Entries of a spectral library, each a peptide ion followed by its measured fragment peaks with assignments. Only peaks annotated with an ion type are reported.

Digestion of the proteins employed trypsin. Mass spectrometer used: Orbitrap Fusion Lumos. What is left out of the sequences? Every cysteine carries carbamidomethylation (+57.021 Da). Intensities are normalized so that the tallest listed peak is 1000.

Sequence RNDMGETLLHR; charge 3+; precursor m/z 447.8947
102.055=182 [imm. E];104.053=122 [imm. M];
110.071=122 [imm. H];156.592=53 [y2++];
157.108=48 [y1-H2O];175.119=437 [y1];
187.071=73 [int(GE)];213.134=62 [y3++];
295.150=134 [y2-NH3];312.178=566 [y2];
320.199=42 [y5++];369.151=47 [b3-NH3];
386.177=717 [b3];393.664=39 [b7-H2O++];
408.236=44 [y3-NH3];425.261=1000 [y3];
517.217=244 [b4];538.344=423 [y4];
546.245=60 [a5];574.238=655 [b5];
639.391=406 [y5];675.287=220 [a6];
703.281=671 [b6];786.321=233 [b7-H2O];
804.330=299 [b7];807.451=77 [y7-H2O];
825.460=115 [y7];889.422=65 [a8];
917.415=64 [b8]
Conf.: 99%

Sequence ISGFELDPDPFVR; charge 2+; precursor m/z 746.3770
120.081=119 [imm. F];173.128=59 [a2];
175.119=61 [y1];177.102=81 [int(GF-CO)];
201.123=62 [b2];205.097=53 [int(GF)];
240.134=86 [b3-H2O];249.122=20 [int(FE-CO)];
258.144=35 [b3];277.118=69 [int(FE)];
292.129=68 [int(SGF)];334.139=49 [int(GFE)];
421.171=93 [int(SGFE)];501.286=28 [y4-NH3];
506.261=34 [a5];518.308=1000 [y4];
534.257=53 [b5];730.387=745 [y6];
845.413=150 [y7];958.497=152 [y8];
1069.534=17 [y9-H2O];1087.545=135 [y9];
1291.631=78 [y11];1378.649=62 [y12]
Conf.: 99%

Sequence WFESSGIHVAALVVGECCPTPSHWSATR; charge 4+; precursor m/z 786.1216
110.071=145 [imm. H];133.043=152 [imm. C(cam)];
159.091=396 [imm. W];286.139=92 [int(VGE)];
306.159=285 [a2];334.153=68 [b2];
434.237=131 [y4];593.277=70 [b11++];
620.312=127 [y5];650.306=71 [y11++];
844.409=89 [y7];941.457=944 [y8];
1042.500=131 [y9];1049.996=90 [y19++];
1121.545=113 [y10-H2O];1139.558=1000 [y10];
1281.603=82 [y11-H2O];1299.603=105 [y11];
1459.631=176 [y12];1645.677=402 [y14];
1744.745=211 [y15];1843.816=103 [y16];
2027.922=89 [y18]
Conf.: 99%

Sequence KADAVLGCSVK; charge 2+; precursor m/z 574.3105
129.102=906 [y1-H2O];130.086=99 [y1-NH3];
147.113=258 [y1];183.112=102 [b2-NH3];
200.139=128 [b2];315.165=172 [b3];
333.212=124 [y3];485.272=139 [b5];
493.241=139 [y4];550.265=505 [y5];
565.799=246 [precursor-NH3++];598.358=103 [b6];
663.348=691 [y6];762.416=392 [y7];
833.454=452 [y8];902.438=152 [b9];
948.480=831 [y9];1019.515=1000 [y10]
Conf.: 99%

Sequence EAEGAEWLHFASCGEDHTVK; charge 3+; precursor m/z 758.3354
102.055=805 [a1];110.071=729 [imm. H];
147.113=223 [y1];159.091=338 [imm. W];
173.092=1000 [a2];183.076=711 [b2-H2O];
187.071=707 [int(EG)];201.087=585 [b2];
251.150=272 [int(LH)];257.139=186 [int(HF-CO)];
258.109=287 [int(AEG)];285.134=331 [int(HF)];
312.119=393 [b3-H2O];347.228=263 [y3];
369.140=781 [b4-H2O];437.228=278 [int(WLH)];
440.177=210 [b5-H2O];484.287=569 [y4];
599.314=183 [y5];694.312=724 [y12++];
785.378=421 [y7];945.408=347 [y8];
1032.440=593 [y9];1085.460=252 [y10-H2O];
1103.474=910 [y10];1232.529=231 [y11-H2O];
1250.545=922 [y11];1369.604=177 [y12-H2O];
1387.605=472 [y12];1686.769=175 [y14];
1797.786=191 [y15-H2O];1815.806=200 [y15]
Conf.: 99%

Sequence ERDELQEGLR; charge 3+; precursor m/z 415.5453
101.071=114 [imm. Q];102.055=87 [a1];
158.092=77 [y1-NH3];159.075=49 [int(EG-CO)];
175.119=278 [y1];187.071=79 [int(EG)];
345.224=452 [y3];383.165=83 [b3-H2O];
401.177=198 [b3];456.257=79 [y4-H2O];
474.265=550 [y4];502.224=294 [a4];
512.206=183 [b4-H2O];530.219=1000 [b4];
584.312=108 [y5-H2O];585.299=392 [y5-NH3];
602.323=200 [y5];615.306=105 [a5];
643.304=284 [b5];771.360=63 [b6]
Conf.: 99%